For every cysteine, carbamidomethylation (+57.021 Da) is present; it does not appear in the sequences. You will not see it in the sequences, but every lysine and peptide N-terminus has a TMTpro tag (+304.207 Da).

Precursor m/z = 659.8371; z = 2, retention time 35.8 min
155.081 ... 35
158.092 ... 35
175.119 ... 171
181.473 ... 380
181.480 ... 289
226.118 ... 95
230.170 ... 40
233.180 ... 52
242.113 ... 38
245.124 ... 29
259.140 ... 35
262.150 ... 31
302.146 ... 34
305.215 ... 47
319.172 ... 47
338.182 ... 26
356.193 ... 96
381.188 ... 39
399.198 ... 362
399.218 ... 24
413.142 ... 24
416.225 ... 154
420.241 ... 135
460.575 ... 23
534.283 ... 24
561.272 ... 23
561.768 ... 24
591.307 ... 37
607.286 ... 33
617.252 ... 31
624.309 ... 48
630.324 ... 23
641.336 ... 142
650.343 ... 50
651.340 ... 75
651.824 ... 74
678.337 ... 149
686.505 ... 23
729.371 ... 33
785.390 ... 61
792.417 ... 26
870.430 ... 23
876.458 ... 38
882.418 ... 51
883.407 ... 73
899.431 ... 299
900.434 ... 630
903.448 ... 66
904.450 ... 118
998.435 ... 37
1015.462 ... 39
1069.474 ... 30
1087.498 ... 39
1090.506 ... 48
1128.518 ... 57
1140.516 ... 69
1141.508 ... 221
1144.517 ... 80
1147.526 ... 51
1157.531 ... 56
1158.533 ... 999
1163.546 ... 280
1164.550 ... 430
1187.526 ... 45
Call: DNGSPQPGSR (99%)
Mods: only the fixed ones
Explained intensity: 28%
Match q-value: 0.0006
Measured neutral mass: 1317.660 Da
Annotation:
155.081 ... 35 [unknown]
158.092 ... 35 [y1-NH3+]
175.119 ... 171 [y1+]
181.473 ... 380 [unknown]
181.480 ... 289 [unknown]
226.118 ... 95 [unknown]
230.170 ... 40 [unknown]
233.180 ... 52 [unknown]
242.113 ... 38 [internal GSP]
245.124 ... 29 [y2-NH3+]
259.140 ... 35 [unknown]
262.150 ... 31 [y2+]
302.146 ... 34 [y3-NH3+]
305.215 ... 47 [whole tag]
319.172 ... 47 [y3+]
338.182 ... 26 [unknown]
356.193 ... 96 [unknown]
381.188 ... 39 [unknown]
399.198 ... 362 [y4-NH3+]
399.218 ... 24 [unknown]
413.142 ... 24 [unknown]
416.225 ... 154 [y4+]
420.241 ... 135 [b1+]
460.575 ... 23 [unknown]
534.283 ... 24 [b2+]
561.272 ... 23 [unknown]
561.768 ... 24 [unknown]
591.307 ... 37 [b3+]
607.286 ... 33 [unknown]
617.252 ... 31 [unknown]
624.309 ... 48 [y6-NH3+]
630.324 ... 23 [unknown]
641.336 ... 142 [y6+]
650.343 ... 50 [a4+]
651.340 ... 75 [unknown]
651.824 ... 74 [unknown]
678.337 ... 149 [b4+]
686.505 ... 23 [unknown]
729.371 ... 33 [unknown]
785.390 ... 61 [y8+]
792.417 ... 26 [unknown]
870.430 ... 23 [unknown]
876.458 ... 38 [unknown]
882.418 ... 51 [unknown]
883.407 ... 73 [unknown]
899.431 ... 299 [y9+]
900.434 ... 630 [unknown]
903.448 ... 66 [b6+]
904.450 ... 118 [unknown]
998.435 ... 37 [unknown]
1015.462 ... 39 [unknown]
1069.474 ... 30 [unknown]
1087.498 ... 39 [unknown]
1090.506 ... 48 [unknown]
1128.518 ... 57 [unknown]
1140.516 ... 69 [unknown]
1141.508 ... 221 [unknown]
1144.517 ... 80 [unknown]
1147.526 ... 51 [unknown]
1157.531 ... 56 [unknown]
1158.533 ... 999 [unknown]
1163.546 ... 280 [unknown]
1164.550 ... 430 [unknown]
1187.526 ... 45 [unknown]

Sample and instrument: Species listed for the study: Homo sapiens and Mus musculus. The study tests whether the enzyme PCMT1 forms the C-terminal cyclic imide degron recognised by cereblon (CRBN), and how PCMT1 and CRBN regulate substrates such as GLUL and PPA1. The deposited runs are high-pH fractions of one TMT-multiplexed proteome of hippocampus from wild-type and Crbn knockout mice, with 4 mice per genotype. Conditions of this sample: run type: fraction series; material: hippocampus; tmt channels: wild type and Crbn knockout mice (4 each); fraction: 4. The protein sample was treated with trypsin for digestion. Run on Orbitrap Eclipse, fragmented with HCD.